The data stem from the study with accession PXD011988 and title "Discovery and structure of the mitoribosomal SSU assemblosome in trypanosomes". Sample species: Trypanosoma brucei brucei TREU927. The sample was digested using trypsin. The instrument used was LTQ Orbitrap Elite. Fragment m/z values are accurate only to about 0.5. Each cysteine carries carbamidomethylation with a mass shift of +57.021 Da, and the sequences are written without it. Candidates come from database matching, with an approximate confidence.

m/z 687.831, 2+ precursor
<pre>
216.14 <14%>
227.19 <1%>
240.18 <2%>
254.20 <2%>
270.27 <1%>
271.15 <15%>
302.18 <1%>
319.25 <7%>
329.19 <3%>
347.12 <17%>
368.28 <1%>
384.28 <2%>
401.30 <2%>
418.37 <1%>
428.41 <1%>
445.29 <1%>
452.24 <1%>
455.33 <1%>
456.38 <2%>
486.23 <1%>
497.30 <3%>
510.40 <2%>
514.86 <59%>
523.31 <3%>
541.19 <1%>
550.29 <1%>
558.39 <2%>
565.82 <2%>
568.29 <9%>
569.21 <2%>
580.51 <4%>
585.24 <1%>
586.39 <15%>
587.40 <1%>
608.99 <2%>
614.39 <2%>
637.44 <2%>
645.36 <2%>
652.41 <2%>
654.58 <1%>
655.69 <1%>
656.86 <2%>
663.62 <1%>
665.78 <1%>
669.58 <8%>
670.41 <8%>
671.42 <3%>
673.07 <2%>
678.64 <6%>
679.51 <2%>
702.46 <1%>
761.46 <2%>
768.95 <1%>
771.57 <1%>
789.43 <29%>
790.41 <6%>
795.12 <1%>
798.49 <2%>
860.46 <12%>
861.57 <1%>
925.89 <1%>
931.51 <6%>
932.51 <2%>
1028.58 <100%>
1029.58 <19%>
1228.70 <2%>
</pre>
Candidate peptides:
#1 TGGMPAAPDTTLDK [secure]
Mods: none; Monoisotopic mass: 1373.6497 Da; Cleavages seen: 6 of 13; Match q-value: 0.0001; Protein match: Uncharacterized protein (Tb05.30F7.370, Q57VF6); Protein positions: 48-61; Taxon: Trypanosoma brucei; Observed mass: 1373.647 Da
Explained peaks:
789.43 → y7
860.46 → y8
931.51 → y9
1028.58 → y10
514.86 → y10²⁺
580.51 → y11²⁺
608.99 → y12²⁺
216.14 → b3
347.12 → b4
586.39 → b7
329.19 → b4-H2O
497.30 → b6-H2O
568.29 → b7-H2O
319.25 → a4
569.21 → b7-H2O isotope
587.40 → b7 isotope
790.41 → y7 isotope
861.57 → y8 isotope
932.51 → y9 isotope
1029.58 → y10 isotope